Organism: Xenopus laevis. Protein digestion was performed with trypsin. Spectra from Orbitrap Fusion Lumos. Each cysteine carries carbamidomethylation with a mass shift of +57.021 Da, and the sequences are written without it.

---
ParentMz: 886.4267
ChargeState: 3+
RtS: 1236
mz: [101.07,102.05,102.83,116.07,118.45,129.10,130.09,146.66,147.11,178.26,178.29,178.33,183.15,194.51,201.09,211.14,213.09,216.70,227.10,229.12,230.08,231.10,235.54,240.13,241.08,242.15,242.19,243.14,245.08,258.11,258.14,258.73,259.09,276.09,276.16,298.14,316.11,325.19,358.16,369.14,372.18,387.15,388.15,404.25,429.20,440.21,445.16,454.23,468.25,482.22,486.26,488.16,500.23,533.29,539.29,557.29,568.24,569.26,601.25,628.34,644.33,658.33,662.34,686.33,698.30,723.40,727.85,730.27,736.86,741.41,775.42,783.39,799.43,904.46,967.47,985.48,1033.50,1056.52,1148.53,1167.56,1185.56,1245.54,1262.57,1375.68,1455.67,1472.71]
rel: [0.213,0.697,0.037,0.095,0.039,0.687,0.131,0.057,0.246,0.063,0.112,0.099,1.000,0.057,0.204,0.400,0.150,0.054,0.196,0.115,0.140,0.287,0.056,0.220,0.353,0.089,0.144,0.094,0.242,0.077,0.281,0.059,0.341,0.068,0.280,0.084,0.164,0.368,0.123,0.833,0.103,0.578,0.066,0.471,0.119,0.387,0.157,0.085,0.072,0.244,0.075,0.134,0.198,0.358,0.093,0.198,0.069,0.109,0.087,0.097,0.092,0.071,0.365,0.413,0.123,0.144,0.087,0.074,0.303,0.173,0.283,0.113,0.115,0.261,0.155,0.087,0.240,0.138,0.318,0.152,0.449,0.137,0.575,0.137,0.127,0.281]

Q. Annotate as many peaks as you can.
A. 183.15 internal PL-CO | 369.14 b3-H2O+ | 102.05 a1+ | 129.10 y1-H2O+ | 387.15 b3+ | 1262.57 y10+ | 404.25 y3+ | 1185.56 b10+ | 211.14 internal PL | 440.21 internal PLND | 325.19 internal PLN | 662.34 y5+ | 533.29 y4+ | 241.08 b2-H2O+ | 259.09 b2+ | 1148.53 y9+ | 736.86 y12++ | 231.10 a2+ | 775.42 y6+ | 1472.71 y12+ | 258.14 y2-H2O+ | 276.16 y2+ | 904.46 y7+ | 147.11 y1+ | 482.22 b4-H2O+ | 245.08 internal DE | 1033.50 y8+ | 101.07 imm(Q) | 201.09 internal EA | 500.23 b4+ | 227.10 internal EP | 741.41 b6+ | 316.11 internal DEA | 445.16 internal DEAE | 967.47 b8-H2O+ | 1167.56 b10-H2O+ | 723.40 b6-H2O+ | 242.19 internal LK | 230.08 internal ND | 1056.52 b9+ | 1245.54 y10-NH3+ | 488.16 internal NDEE | 130.09 y1-NH3+ | 698.30 internal PLNDEE | 358.16 internal IDE | 429.20 internal IDEA | 229.12 internal ID | 569.26 internal PLNDE | 372.18 internal EEL | 628.34 b5+ | 243.14 internal EL | 644.33 y5-H2O+ | 242.15 internal QL | 985.48 b8+ | 727.85 y12-H2O++ | 454.23 internal EPLN | 298.14 internal AEP | 258.11 internal EQ | 486.26 internal KIDE

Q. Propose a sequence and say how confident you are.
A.
1) EEQLKIDEAEPLNDEELEEKEK [0.99]

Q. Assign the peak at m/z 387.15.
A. You are looking at b3+ at m/z 387.15, which corresponds to the first 3 residues (EEQ), charge 1+.

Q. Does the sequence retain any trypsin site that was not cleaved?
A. The missed-cleavage count is 2, with no cut after K5 and K20.